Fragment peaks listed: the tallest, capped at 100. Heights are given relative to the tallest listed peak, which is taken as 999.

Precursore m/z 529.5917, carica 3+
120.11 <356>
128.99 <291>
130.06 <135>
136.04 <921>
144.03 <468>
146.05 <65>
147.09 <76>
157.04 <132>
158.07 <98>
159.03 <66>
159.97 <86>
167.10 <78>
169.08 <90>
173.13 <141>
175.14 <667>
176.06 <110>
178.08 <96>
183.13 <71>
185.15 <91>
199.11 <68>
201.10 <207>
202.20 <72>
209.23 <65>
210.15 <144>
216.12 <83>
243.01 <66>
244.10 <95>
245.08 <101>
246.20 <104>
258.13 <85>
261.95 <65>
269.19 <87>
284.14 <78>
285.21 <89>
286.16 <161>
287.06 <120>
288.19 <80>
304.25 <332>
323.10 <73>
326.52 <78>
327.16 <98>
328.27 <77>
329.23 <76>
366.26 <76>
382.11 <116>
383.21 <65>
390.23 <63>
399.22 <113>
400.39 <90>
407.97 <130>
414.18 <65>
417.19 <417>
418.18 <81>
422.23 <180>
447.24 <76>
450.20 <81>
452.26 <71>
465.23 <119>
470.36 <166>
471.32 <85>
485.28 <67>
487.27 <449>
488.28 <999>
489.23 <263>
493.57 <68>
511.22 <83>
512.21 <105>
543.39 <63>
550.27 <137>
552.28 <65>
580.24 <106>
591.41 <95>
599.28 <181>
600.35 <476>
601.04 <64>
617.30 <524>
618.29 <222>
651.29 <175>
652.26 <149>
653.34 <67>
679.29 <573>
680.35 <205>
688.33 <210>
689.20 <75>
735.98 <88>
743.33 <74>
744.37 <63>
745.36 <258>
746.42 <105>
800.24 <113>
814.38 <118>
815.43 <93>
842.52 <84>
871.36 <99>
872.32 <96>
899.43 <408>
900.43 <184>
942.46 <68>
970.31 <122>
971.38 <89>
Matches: {"VGGH[Carbamidomethyl]AAEYGAEALER": "40%", "VGGHAAE[Carbamidomethyl]YGAEALER": "20%", "[Carbamidomethyl]-VGGHAAEYGAEALER": "10%"}
These differ only in where the modification sits.
Measured neutral mass: 1585.753 Da
Peak assignments under the best match: y1 +R = 175.14 | y2 +E = 304.25 | y3 +L = 417.19 | y3^2 = 209.23 | y4 +A = 488.28 | y5 +E = 617.30 | y6 +A = 688.33 | y7 +G = 745.36 | b2 +VG = 157.04 | b6 = 550.27 | b7 +E = 679.29 | b9 +YG = 899.43 | b9^2 = 450.20 | y2-18 = 286.16 | y3-18 = 399.22 | y5-18 = 599.28 | b4-18 = 390.23 | imm Y = 136.04 | y3 isotope = 418.18 | y4 isotope = 489.23 | y5 isotope = 618.29 | b7 isotope = 680.35 | y6 isotope = 689.20 | y7 isotope = 746.42 | b9 isotope = 900.43

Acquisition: Organism(s): Rattus norvegicus. The sample: strain: Sprague-Dawley; material: brain lysate pull-down; extract: streptavidin pull-down, in-gel tryptic digest. The digestion used trypsin. Instrument: Orbitrap Fusion Lumos; fragmentation: HCD. Fragment tolerance: 0.5 m/z.